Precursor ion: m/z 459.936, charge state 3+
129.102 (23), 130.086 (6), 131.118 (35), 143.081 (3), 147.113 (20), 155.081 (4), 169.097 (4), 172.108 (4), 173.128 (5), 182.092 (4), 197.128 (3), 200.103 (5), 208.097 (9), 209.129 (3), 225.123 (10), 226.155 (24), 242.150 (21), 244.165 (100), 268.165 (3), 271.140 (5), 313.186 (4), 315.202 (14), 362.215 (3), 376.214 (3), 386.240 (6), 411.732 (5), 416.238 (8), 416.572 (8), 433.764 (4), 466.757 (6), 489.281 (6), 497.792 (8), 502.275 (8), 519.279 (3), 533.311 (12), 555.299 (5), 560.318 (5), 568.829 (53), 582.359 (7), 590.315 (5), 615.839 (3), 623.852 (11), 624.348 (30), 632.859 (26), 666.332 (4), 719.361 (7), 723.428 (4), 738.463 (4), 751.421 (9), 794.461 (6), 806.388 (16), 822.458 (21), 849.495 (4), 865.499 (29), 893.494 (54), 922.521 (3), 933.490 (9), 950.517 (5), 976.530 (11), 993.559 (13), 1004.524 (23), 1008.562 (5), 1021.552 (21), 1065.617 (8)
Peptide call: IQAAQQRPVAAPK
Est. probability: 99%
Formula: C60H104N20O17
Matched intensity: 64%
Bonds covered: 12 of 12
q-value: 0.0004
From protein: Protein kinase domain-containing protein (AXG93_4751s1060, A0A176VFW1)
Position in protein: 696-708
Stretches of unproven order: none
Peak assignments: 244.17 is y2, 893.49 is b8, 568.83 is y11(2+), 624.35 is y12-NH3(2+), 865.50 is a8, 632.86 is y12(2+), 226.16 is y2-H2O, 129.10 is y1-H2O, 242.15 is b2, 147.11 is y1, 315.20 is y3, 533.31 is y10(2+), 225.12 is b2-NH3, 1065.62 is y10, 497.79 is y9(2+), 582.36 is y6, 386.24 is y4, 489.28 is y9-NH3(2+), 130.09 is y1-NH3, 200.10 is int QA, 271.14 is int QAA, 560.32 is y11-NH3(2+), 738.46 is y7, 313.19 is b3, 172.11 is int QA-CO, 433.76 is y8(2+), 849.50 is y8-NH3, 169.10 is int AP, 268.17 is int PVA, 143.08 is int AA, 197.13 is int PV

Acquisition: The origin of the sample is Marchantia polymorpha. Digest: trypsin. Instrument: Orbitrap Exploris 480 (fragmentation by HCD).